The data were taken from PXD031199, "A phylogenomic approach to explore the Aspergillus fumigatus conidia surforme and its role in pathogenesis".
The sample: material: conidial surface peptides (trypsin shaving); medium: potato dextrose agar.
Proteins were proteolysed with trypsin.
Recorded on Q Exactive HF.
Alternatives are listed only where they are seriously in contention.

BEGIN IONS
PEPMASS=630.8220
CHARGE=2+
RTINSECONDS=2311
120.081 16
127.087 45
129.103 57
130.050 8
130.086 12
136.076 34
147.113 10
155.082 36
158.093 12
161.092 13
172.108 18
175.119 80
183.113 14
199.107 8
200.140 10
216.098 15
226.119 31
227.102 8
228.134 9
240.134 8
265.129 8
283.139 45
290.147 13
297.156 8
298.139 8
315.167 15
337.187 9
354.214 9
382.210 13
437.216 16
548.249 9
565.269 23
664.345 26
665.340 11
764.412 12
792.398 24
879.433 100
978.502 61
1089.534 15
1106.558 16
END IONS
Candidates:
* GPQVSQVQFDR	very high, 99%
Molecular formula: C54H85N17O18
Theoretical neutral mass: 1259.6258 Da
Mass error: +2.9 ppm
Explained intensity: 74%
Bond coverage: 9 of 10
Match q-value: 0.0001
Assignments: 879.433 -> y7, 175.119 -> y1, 978.502 -> y8, 283.139 -> b3, 127.087 -> a2, 155.082 -> b2, 226.119 -> internal-PQ, 664.345 -> y5, 792.398 -> y6, 565.269 -> y4, 1106.558 -> y9, 437.216 -> y3, 120.081 -> Imm-F, 315.167 -> internal-QVS, 1089.534 -> y9-NH3, 216.098 -> internal-SQ, 382.210 -> b4, 290.147 -> y2, 158.093 -> y1-NH3, 200.140 -> internal-QV-CO, 228.134 -> internal-QV, 354.214 -> a4, 548.249 -> y4-NH3, 297.156 -> internal-QVS-H2O, 265.129 -> b3-H2O